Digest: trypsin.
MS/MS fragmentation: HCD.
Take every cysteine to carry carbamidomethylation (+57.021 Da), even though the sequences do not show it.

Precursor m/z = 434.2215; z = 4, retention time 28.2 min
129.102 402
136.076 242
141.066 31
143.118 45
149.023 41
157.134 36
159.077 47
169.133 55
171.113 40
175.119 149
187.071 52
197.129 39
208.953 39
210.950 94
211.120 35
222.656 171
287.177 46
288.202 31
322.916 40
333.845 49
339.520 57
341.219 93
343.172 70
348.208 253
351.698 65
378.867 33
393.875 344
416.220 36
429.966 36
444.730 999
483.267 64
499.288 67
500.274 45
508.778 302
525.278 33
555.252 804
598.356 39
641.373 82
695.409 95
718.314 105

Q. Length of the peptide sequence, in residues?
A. The peptide has 14 residues.

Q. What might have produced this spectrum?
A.
1. GERPDYKGEEELRR	99%

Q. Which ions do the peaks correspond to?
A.
| m/z | ion |
|---|---|
| 136.076 | immonium Y |
| 159.077 | a2 |
| 175.119 | y1 |
| 187.071 | b2 |
| 222.656 | y3^2 |
| 287.177 | y4^2 |
| 339.520 | y8^3 |
| 343.172 | b3 |
| 351.698 | y5^2 |
| 393.875 | y9^3 |
| 416.220 | y6^2 |
| 429.966 | prec-NH3^4 |
| 444.730 | y7^2 |
| 508.778 | y8^2 |
| 555.252 | b5 |
| 718.314 | b6 |

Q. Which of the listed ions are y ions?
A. y1, y3, y4, y5, y6, y7, y8 and y9.

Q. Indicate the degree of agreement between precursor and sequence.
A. Against the calculated m/z of 434.2196, the error is +4.4 ppm.